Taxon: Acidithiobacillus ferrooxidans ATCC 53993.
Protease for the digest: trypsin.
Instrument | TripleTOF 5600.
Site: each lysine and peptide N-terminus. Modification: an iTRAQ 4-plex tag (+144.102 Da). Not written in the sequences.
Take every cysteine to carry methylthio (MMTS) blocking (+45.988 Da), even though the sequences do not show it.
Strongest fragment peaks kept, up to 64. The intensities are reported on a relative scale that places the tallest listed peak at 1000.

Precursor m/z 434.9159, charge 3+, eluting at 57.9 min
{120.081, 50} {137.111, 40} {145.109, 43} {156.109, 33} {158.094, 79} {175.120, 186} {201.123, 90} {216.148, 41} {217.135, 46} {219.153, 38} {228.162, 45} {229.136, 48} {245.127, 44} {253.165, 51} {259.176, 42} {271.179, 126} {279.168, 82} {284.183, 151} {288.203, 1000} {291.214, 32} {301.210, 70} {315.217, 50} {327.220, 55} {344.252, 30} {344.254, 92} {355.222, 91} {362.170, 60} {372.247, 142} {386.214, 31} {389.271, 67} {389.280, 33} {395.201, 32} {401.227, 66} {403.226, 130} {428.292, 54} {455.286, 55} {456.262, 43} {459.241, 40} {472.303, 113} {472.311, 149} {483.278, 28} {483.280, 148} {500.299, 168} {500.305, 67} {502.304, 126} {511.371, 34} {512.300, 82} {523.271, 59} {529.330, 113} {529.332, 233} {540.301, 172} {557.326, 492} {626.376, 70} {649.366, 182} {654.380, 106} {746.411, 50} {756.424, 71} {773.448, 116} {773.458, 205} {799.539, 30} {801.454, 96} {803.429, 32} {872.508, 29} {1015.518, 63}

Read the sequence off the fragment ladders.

A precursor at m/z 434.9159 with charge 3+ means a neutral mass of 1301.726 Da.

From a start of water plus a proton (19.018), the y ions read from the C-terminal end:
y1 175.120: +156.102 = R
y2 288.203: +113.083 = L/I
y3 403.226: +115.023 = D
y4 502.304: +99.078 = V
y5 649.366: +147.062 = F
y6 746.411: +97.045 = P
y7 803.429: +57.018 = G
Between the last y ion and the whole peptide (MH+): 499.30 = a gap (residues unknown)

Reading from the N-terminal end, the b series starts at a proton (1.007):
b1 301.210: +300.203 = R with the terminal +144.10
b2 372.247: +71.037 = A
b3 500.305: +128.058 = Q
b4 557.326: +57.021 = G
b5 654.380: +97.054 = P
b6 801.454: +147.074 = F

RAQGPFVDLR matches; calculated mass 1301.733 Da. These steps cannot tell L from I.

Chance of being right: 99%
Peak assignments:
- 120.081: imm. F
- 145.109: cleaved tag
- 158.094: y1-NH3
- 175.120: y1
- 217.135: internal-PF-CO
- 245.127: internal-PF
- 271.179: y2-NH3
- 279.168: b4²⁺
- 288.203: y2
- 301.210: b1
- 344.252: a2
- 355.222: b2-NH3
- 362.170: internal-FVD
- 372.247: b2
- 401.227: b6²⁺
- 403.226: y3
- 472.311: a3
- 483.280: b3-NH3
- 500.305: b3
- 502.304: y4
- 529.332: a4
- 540.301: b4-NH3
- 557.326: b4
- 649.366: y5
- 654.380: b5
- 746.411: y6
- 773.448: a6
- 801.454: b6
- 803.429: y7